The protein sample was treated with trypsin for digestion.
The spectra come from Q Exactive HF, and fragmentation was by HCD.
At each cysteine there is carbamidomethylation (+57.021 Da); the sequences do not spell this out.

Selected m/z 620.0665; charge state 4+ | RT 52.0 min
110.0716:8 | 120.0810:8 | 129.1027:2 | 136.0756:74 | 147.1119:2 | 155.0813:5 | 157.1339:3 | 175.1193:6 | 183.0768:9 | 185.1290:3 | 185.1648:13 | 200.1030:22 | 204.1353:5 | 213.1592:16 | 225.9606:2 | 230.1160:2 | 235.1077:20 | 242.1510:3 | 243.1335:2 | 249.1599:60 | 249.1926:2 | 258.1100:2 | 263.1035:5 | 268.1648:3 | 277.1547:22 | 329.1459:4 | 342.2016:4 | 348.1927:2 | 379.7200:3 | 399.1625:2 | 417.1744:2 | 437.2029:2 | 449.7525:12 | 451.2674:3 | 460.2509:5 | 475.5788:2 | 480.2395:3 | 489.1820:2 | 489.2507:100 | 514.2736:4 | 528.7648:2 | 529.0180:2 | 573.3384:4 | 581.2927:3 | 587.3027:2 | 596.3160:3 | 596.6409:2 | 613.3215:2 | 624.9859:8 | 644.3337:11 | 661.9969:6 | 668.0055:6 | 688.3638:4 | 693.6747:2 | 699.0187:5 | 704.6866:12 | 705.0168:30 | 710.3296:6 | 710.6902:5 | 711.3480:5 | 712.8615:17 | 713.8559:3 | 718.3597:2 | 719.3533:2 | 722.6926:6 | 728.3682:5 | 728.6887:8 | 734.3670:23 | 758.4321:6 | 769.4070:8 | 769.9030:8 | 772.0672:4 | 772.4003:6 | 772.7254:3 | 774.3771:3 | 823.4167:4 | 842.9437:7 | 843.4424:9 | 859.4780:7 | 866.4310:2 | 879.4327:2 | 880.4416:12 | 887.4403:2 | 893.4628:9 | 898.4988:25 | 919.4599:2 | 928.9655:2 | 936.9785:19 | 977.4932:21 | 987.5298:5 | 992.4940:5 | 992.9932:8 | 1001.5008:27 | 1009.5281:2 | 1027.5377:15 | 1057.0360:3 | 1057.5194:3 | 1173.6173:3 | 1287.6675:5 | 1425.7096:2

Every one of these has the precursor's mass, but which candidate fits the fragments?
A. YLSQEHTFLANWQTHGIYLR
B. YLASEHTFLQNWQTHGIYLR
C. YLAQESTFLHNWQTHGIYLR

Answer: C

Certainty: 99%
Peak identities:
110.0716 → H immonium
120.0810 → F immonium
136.0756 → Y immonium
157.1339 → internal-LA-CO
175.1193 → y1
185.1290 → internal-LA
200.1030 → internal-AQ
230.1160 → internal-QT
249.1599 → a2
258.1100 → internal-QE
277.1547 → b2
329.1459 → internal-AQE
348.1927 → b3
379.7200 → y6 2+
451.2674 → y3
475.5788 → y11 3+
624.9859 → y15 3+
644.3337 → y10 2+
668.0055 → y16 3+
710.6902 → y17 3+
712.8615 → y11 2+
734.3670 → y18 3+
758.4321 → y6
769.4070 → y12 2+
769.9030 → y12 2+ M+1
772.0672 → y19 3+
772.4003 → y19 3+ M+1
842.9437 → y13 2+
843.4424 → y13 2+ M+1
859.4780 → y7
893.4628 → y14 2+
936.9785 → y15 2+
987.5298 → y8
992.4940 → y16-H2O 2+
992.9932 → y16-NH3 2+
1001.5008 → y16 2+
1173.6173 → y9
1287.6675 → y10
Likely co-fragmented peptide: DFPGIETFEGK (2+, m/z 620.30): y1 147.1119, y2 204.1353, b2 263.1035, b4 417.1744, y5 581.2927, y7 823.4167, y8 880.4416, y9 977.4932